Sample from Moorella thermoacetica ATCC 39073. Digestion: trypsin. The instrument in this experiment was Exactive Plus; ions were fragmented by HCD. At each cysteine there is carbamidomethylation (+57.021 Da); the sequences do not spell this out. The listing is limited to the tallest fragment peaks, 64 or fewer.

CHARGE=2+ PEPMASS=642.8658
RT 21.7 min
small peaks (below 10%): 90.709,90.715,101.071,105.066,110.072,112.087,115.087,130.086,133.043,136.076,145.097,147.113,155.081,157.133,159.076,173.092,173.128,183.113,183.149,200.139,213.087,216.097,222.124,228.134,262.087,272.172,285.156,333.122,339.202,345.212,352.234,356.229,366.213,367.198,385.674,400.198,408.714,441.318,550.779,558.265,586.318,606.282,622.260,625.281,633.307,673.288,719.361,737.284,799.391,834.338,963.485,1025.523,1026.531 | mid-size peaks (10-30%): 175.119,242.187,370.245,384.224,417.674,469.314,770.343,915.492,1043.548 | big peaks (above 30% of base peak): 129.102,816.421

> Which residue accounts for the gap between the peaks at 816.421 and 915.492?
The match is valine (V): gap 99.071, residue mass 99.068.

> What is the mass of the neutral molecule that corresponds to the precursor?
It is 1283.717 Da, since (m/z − 1.00728) × 2 gives that value.

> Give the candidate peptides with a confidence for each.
{"IKQVPITSQDR": 0.99}

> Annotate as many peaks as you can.
Q immonium (101.071); R-17 immonium (112.087); y1 (175.119); QV-28 internal (200.139); SQ internal (216.097); QV internal (228.134); b2 (242.187); b3-18 (352.234); KQV internal (356.229); b3 (370.245); y3-18 (400.198); y7(2+) (408.714); a4 (441.318); b4 (469.314); y5 (606.282); y6 (719.361); y7-17 (799.391); y7 (816.421); y8 (915.492); y9-17 (1026.531); y9 (1043.548)

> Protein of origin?
Putative signal transduction protein with CBS domains (Moth_1134, Q2RJE1), residues 122 to 132 (other genes whose proteins hold it: 1).

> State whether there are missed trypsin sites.
Cleavage was missed after K2, for a total of 1.